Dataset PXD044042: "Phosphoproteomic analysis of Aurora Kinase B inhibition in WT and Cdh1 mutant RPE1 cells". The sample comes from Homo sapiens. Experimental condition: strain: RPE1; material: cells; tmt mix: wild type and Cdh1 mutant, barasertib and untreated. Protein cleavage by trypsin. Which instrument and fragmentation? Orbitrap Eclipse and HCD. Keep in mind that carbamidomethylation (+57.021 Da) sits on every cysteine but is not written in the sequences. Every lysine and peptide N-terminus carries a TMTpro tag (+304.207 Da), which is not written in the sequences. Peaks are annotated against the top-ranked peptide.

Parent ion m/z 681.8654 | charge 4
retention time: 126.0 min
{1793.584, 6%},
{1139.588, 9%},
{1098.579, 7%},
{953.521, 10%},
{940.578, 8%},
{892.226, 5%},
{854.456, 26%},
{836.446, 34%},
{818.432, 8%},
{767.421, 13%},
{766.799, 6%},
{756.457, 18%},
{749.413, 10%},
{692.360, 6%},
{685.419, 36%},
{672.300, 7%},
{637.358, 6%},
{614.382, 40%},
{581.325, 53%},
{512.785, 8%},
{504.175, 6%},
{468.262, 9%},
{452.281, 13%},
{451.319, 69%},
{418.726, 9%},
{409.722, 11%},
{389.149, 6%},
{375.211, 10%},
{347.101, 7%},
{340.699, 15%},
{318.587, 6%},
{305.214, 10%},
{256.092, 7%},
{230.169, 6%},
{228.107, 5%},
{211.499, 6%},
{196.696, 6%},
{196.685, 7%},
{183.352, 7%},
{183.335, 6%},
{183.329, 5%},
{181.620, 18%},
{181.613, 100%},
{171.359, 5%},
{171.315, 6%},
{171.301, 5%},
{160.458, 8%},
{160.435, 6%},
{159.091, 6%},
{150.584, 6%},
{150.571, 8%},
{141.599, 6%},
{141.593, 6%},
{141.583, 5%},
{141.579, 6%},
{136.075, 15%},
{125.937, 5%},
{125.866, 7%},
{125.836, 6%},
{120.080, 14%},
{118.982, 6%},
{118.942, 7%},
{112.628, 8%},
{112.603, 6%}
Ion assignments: immonium F = 120.080, immonium Y = 136.075, whole tag = 305.214, int ADC = 347.101, int DCL = 389.149, y1 = 451.319, b1 = 452.281, int DCLD = 504.175, b2 = 581.325, y2 = 614.382, y3 = 685.419, b4-H2O = 749.413, y4 = 756.457, b4 = 767.421, b5-H2O = 836.446, b5 = 854.456, y6 = 940.578, b6 = 953.521, b8 = 1139.588
Putative IDs:
#1 FEVSSVADCLDSAVALAAYK: 0.99
Molecular formula: C109[13C]14H196N24[15N]4O38S
Monoisotopic mass: 2723.4337 Da
Bonds covered: 11 of 19
Protein: Peroxisomal acyl-coenzyme A oxidase 3 (ACOX3, O15254)
Residues: 500-519
Protein's organism: Homo sapiens